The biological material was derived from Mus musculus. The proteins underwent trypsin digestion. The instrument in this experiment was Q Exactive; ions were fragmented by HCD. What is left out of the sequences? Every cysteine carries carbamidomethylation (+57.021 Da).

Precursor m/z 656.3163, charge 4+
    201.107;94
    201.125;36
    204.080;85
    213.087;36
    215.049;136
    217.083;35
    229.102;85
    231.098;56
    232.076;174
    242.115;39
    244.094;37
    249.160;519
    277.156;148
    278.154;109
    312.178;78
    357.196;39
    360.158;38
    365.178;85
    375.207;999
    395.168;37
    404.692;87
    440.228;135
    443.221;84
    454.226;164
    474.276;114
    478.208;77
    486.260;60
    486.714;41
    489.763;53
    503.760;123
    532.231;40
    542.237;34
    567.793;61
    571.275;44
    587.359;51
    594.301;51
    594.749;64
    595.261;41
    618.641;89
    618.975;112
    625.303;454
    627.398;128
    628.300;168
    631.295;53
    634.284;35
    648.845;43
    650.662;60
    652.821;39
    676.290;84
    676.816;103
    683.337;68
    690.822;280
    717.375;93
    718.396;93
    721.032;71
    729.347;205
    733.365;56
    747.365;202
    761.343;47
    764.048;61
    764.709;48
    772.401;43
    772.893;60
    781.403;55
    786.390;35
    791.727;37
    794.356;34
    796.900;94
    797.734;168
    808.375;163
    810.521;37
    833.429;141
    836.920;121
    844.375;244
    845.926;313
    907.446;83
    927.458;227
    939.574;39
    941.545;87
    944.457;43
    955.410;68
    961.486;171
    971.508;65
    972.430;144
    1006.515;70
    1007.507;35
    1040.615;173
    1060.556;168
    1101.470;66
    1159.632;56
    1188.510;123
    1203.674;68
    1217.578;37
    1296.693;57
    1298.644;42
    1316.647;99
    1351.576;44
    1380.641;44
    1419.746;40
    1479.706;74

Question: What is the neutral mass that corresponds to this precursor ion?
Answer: Mass (neutral) 2621.236 Da, computed as (m/z − 1.00728) × 4.

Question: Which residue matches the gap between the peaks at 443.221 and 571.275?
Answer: The difference is 128.054, which corresponds to glutamine (Q), residue mass 128.059.

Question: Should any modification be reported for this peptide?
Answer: No.

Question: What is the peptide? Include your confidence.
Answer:
#1 ACTELGIRTVAVYSEQDTGQMHR (confident, 99%)

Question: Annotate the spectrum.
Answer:
844.375  y7
729.347  y6
232.076  b2
628.300  y5
797.734  y21 3+
972.430  y8
1188.510  y10
365.178  y6 2+
204.080  a2
676.290  y11 2+
443.221  y3
312.178  y2
478.208  y8-NH3 2+
721.032  y19 3+
955.410  y8-NH3
683.337  y18 3+
1101.470  y9
764.048  y20 3+
761.343  y13 2+
571.275  y4
1351.576  y11
542.237  y9-H2O 2+
Likely co-fragmented peptide: LYEQHHVVQDMLVPMK, 3+, precursor 656.33. Ions: b2 277.156, y2 278.154, y3 375.207, y4 474.276, y5 587.359, y6 718.396, b6 808.375, y7 833.429, b7 907.446, y8 961.486, b8 1006.515, y9 1060.556, b11 1380.641